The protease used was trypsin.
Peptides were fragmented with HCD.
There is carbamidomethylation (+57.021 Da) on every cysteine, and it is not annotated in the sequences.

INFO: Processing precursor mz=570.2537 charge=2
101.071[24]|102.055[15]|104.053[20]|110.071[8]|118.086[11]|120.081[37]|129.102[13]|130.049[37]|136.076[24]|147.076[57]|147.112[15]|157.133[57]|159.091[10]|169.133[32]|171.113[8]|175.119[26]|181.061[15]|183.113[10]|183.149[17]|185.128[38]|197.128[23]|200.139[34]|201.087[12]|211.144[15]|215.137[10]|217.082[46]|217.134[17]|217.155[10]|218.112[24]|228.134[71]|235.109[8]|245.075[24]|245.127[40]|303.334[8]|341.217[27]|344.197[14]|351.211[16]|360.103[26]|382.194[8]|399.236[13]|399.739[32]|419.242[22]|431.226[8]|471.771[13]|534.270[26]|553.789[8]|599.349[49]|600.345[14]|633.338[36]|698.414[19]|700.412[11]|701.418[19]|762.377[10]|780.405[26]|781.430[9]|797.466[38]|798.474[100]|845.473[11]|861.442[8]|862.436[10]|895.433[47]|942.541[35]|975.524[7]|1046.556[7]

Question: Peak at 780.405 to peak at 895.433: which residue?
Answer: The gap amounts to 115.028; the matching residue is aspartate (D) at residue mass 115.027.

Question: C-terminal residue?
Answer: The residue is arginine (R).

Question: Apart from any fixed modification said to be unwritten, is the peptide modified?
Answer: No, nothing to report.

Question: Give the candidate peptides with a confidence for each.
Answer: DEDFVDLMR (almost certain, 99%)

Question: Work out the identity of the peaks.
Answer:
102.055 immonium E
104.053 immonium M
120.081 immonium F
175.119 y1+
217.082 a2+
245.075 b2+
360.103 b3+
382.194 y6-NH3++
419.242 y3+
534.270 y4+
633.338 y5+
780.405 y6+
895.433 y7+

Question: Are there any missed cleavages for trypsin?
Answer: No missed cleavages.

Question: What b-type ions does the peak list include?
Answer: b2 and b3.